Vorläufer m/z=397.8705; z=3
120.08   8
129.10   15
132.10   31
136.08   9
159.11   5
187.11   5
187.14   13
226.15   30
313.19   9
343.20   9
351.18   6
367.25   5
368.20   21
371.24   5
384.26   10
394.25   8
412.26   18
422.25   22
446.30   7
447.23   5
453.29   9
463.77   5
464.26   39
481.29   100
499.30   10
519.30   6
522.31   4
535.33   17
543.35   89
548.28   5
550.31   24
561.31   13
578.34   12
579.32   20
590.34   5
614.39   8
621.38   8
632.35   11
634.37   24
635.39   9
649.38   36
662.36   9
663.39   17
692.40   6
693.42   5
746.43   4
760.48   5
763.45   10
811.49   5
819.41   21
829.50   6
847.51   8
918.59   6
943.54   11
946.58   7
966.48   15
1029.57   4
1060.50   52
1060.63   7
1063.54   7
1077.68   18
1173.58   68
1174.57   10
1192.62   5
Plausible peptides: {"QPFRDMREL": "highly likely"}
Mods: none
Theoretical neutral mass: 1190.5866 Da
Error: +2.5 ppm
Share of listed intensity explained: 13%
Bonds covered: 5 of 8
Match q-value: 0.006
Fragment ions:
| m/z | ion |
|---|---|
| 1060.50 | b8 |
| 132.10 | y1 |
| 819.41 | y6 |
| 966.48 | y7 |
| 1063.54 | y8 |
| 548.28 | y4 |
Likely also present: NPRLPAPKSVL (3+), giving b3 368.20, y4 446.30, b4 481.29, y5 543.35, b5 578.34, y6 614.39, b6 649.38, b7 746.43, y10 1077.68

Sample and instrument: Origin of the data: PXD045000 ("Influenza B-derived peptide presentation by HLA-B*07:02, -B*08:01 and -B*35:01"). Taxonomy: Homo sapiens. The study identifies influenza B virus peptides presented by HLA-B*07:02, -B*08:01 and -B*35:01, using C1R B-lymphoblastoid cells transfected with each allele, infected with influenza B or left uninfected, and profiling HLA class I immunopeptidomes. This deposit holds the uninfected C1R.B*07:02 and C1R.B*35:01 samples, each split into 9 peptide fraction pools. The sample: strain: C1R.B*07:02; material: B-lymphoblastoid cells; genotype: transfected with HLA-B*07:02; treatment: uninfected; extract: HLA class I peptides immunopurified with W6/32 antibody; fraction: pool 7. Was there a digestion step? No, the peptides were measured without protease treatment. Measurements were performed with Q Exactive as the instrument.